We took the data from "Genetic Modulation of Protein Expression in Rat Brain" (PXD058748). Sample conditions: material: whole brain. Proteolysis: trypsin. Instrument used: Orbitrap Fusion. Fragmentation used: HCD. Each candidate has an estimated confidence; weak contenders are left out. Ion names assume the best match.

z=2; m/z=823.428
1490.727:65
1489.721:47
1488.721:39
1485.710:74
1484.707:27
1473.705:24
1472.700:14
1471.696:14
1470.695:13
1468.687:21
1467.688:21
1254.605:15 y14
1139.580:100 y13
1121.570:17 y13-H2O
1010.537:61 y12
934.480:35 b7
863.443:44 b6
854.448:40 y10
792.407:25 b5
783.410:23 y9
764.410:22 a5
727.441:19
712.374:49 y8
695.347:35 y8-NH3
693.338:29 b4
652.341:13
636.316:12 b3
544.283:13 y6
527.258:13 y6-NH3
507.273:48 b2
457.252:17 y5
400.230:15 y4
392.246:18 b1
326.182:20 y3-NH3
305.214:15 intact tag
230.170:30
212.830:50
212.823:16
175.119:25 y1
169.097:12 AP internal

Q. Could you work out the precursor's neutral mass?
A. Result 1644.841 Da; calc: (m/z − 1.00728) × 2.

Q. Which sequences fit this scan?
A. (+304.21)-SDEGVAAPASGGPAR (confident, 99%)

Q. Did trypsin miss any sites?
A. No, none.

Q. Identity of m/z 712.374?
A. m/z 712.374 is y8: the last 8 residues (PASGGPAR), charge 1+.

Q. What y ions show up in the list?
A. y1, y4, y5, y6, y8, y9, y10, y12, y13 and y14.